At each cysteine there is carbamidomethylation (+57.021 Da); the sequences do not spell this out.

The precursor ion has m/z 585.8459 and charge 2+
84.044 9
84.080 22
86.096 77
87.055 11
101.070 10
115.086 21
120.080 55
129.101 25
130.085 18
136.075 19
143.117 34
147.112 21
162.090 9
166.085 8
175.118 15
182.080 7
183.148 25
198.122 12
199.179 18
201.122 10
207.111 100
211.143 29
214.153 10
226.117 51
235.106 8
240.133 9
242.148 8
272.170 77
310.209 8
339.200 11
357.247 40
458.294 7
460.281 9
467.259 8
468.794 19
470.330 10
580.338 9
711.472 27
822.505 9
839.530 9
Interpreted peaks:
147.112	y1
357.247	y3
470.330	y4
711.472	y6
839.530	y7
468.794	y8^2
235.106	b2
129.101	y1-18
130.085	y1-17
822.505	y7-17
460.281	y8-17^2
207.111	a2
183.148	internal LP-28
198.122	internal PQ-28
211.143	internal LP
214.153	internal QI-28
226.117	internal PQ
242.148	internal QI
339.200	internal PQI
467.259	internal PQIQ
580.338	internal PQIQL
84.044	imm. Q-17
84.080	imm. K-17
86.096	imm. L/I
101.070	imm. Q
120.080	imm. F
Rank 1: SFPQIQLPLK
Conf.: 99%
Also possible: none in contention
Modifications: none
Molecular formula: C56H91N13O14
Theoretical neutral mass: 1169.6808 Da
Precursor error: -3.1 ppm
Matched intensity: 71%
Backbone bonds with an ion: 6 of 9
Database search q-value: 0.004
Precursor neutral mass: 1169.677 Da
Residues whose order the peaks leave open: S1-F2, I5-Q6, P8-L9

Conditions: Proteins were cut into peptides with trypsin. Fragmentation was done with HCD.